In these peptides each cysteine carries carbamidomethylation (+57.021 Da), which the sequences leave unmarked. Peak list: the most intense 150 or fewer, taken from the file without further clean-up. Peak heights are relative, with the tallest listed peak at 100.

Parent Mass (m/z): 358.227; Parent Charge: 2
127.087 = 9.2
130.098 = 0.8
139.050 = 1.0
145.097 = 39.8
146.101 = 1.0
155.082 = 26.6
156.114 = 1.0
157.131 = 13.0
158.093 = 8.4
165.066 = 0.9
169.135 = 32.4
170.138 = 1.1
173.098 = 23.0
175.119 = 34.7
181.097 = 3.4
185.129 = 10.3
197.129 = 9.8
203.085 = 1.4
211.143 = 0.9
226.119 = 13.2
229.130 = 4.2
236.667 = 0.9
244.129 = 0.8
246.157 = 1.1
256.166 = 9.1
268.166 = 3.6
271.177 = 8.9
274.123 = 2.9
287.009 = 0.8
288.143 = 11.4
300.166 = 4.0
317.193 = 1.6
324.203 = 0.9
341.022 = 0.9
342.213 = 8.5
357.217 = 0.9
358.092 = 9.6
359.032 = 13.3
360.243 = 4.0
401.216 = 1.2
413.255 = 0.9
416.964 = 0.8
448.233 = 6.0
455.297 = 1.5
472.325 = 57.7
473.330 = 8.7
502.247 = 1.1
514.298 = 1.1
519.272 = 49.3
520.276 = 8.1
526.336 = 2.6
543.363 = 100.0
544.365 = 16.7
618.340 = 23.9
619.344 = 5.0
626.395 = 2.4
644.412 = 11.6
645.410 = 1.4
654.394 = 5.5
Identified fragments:
mz,ion
543.363,y5+
472.325,y4+
145.097,a2+
175.119,y1+
155.082,b2-H2O+
544.365,y5+ isotope
226.119,b3-H2O+
644.412,y6+
185.129,int(AL)
256.166,int(ALA)
271.177,y2-NH3+
473.330,y4+ isotope
342.213,y3-NH3+
158.093,y1-NH3+
526.336,y5-NH3+
626.395,y6-H2O+
455.297,y4-NH3+
645.410,y6+ isotope
146.101,a2+ isotope
236.667,y4++
244.129,b3+
Possible peptides:
1. ATALALR | 0.98
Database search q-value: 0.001
Source protein: Acetyltransferase component of pyruvate dehydrogenase complex (aceF, Q57D12)
Location: 285-291
Measured neutral mass: 714.439 Da

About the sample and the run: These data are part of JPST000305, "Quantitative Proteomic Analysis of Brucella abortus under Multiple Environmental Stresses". The biological material was derived from Brucella abortus. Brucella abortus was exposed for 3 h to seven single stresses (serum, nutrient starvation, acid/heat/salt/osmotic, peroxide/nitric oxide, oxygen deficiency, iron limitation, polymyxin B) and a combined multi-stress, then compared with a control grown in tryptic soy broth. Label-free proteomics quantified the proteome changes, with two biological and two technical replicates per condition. The sample: strain: 104-M; material: cells. Proteolytic enzyme: trypsin. The mass spectrometer used for acquisition was Q Exactive.